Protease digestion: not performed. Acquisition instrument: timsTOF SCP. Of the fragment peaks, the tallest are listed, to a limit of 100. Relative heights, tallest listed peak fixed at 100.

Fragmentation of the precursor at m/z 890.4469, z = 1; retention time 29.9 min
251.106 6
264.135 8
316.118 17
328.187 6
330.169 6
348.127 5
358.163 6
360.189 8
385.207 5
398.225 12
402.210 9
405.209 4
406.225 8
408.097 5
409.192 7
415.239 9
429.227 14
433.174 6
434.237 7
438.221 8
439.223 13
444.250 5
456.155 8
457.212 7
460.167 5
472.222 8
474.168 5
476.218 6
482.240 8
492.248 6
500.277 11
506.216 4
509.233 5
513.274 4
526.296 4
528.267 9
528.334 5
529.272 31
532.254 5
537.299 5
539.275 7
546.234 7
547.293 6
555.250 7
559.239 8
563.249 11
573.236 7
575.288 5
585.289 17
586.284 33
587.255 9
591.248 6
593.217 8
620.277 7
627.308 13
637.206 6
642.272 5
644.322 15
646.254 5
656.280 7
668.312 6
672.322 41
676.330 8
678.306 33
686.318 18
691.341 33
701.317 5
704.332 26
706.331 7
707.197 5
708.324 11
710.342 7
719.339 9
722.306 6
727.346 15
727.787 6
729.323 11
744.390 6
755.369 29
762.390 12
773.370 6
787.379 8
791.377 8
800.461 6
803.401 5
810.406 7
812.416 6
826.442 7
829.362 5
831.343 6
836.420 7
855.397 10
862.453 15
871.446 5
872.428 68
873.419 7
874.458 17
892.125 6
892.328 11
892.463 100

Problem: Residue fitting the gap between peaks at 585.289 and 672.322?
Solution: The gap comes to 87.033. The residue that fits is serine (S), residue mass 87.032.

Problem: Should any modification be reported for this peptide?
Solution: None to report.

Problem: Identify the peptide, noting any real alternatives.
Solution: VLDEAGSTV - 98%

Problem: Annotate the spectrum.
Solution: 872.428: precursor-H2O, 672.322: b7, 755.369: b8-H2O, 585.289: b6, 316.118: DEA internal, 644.322: a7, 439.223: b4-H2O, 500.277: a5, 528.267: b5, 791.377: y8, 873.419: precursor-NH3, 358.163: LDE internal, 773.370: b8, 328.187: b3

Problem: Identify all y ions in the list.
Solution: y8.

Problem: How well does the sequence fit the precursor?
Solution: +0.4 ppm, based on a calculated m/z of 890.4466.